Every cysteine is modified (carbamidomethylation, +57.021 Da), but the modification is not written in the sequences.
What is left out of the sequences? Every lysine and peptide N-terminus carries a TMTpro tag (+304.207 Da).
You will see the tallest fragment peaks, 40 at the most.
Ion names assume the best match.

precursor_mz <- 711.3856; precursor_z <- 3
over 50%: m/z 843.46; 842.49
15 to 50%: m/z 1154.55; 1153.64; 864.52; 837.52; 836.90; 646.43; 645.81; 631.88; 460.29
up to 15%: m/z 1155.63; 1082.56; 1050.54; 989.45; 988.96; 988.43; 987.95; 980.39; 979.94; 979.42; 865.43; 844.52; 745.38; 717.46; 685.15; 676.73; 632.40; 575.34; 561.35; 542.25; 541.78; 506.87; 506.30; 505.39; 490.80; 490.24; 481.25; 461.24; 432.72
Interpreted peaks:
y(4): 460.29
y(5) +D: 575.34
y(6) +A: 646.43
y(7) +V: 745.38
y(8) +P: 842.49
y(9)²⁺ +H: 490.24
y(10) +A: 1050.54
y(11)²⁺ +A: 561.35
b(2) +VT: 505.39
b(4) +PD: 717.46
b(5) +F: 864.52
b(5)²⁺: 432.72
b(6)²⁺ +F: 506.30
b(7) +A: 1082.56
b(7)²⁺: 541.78
b(8) +A: 1153.64
b(9)²⁺ +H: 645.81
b(13)²⁺: 836.90
y(9)-H2O²⁺: 481.25
y(9) or b(16)²⁺: 979.42
y(4) 13C: 461.24
y(8) 13C: 843.46
b(5) 13C: 865.43
b(8) 13C: 1154.55
Hits:
1) VTPDFFAAHPVADLATR | near certain
Modified residues: only the fixed ones
Elemental formula: C92[13C]7H151N23[15N]2O27
Calculated mass: 2131.1387 Da
Precursor mass error: -1.7 ppm
Bond coverage: 11 of 16
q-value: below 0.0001
Source protein: Formate dehydrogenase oxidoreductase protein (KY5_1960, A0A291Q608)
Organism: Streptomyces formicae
Precursor neutral mass: 2131.135 Da
Order not shown by the fragments: V1-T2, P3-D4, L14-R17

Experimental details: The sample comes from Streptomyces formicae. The sample: material: whole-cell biomass; medium: SFM agar; time: 5 days growth. The protease here was trypsin. Acquired on Orbitrap Eclipse with CID. The fragment scans are low resolution (about ±0.5 m/z).